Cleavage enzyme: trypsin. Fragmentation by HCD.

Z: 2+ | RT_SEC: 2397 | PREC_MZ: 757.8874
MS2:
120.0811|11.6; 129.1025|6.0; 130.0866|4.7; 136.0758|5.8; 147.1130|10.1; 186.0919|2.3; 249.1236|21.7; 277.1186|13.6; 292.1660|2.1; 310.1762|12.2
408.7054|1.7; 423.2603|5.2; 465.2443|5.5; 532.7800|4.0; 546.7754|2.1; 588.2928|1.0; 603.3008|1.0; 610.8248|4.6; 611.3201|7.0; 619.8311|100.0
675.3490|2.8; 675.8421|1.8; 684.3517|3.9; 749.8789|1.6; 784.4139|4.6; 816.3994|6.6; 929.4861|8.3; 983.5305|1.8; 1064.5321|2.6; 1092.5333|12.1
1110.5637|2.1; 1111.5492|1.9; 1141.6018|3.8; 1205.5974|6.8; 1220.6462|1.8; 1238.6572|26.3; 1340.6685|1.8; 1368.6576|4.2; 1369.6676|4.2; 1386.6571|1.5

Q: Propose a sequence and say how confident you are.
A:
* FEPGTQRFELYK	confident, 99%

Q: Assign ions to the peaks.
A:
619.8311 → y10^2
1238.6572 → y10
249.1236 → a2
277.1186 → b2
310.1762 → y2
120.0811 → Imm-F
147.1130 → y1
611.3201 → y10-NH3^2
1205.5974 → b10
816.3994 → b7
129.1025 → y1-H2O
136.0758 → Imm-Y
423.2603 → y3
130.0866 → y1-NH3
610.8248 → y10-H2O^2
1369.6676 → b11 M+1
1368.6576 → b11
684.3517 → y11^2
1141.6018 → y9
675.3490 → y11-H2O^2
292.1660 → y2-H2O
983.5305 → y7
1340.6685 → a11
1220.6462 → y10-H2O
675.8421 → y11-NH3^2
408.7054 → b7^2
603.3008 → b10^2

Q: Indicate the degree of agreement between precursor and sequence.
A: The computed m/z is 757.8855; the error is therefore +2.5 ppm.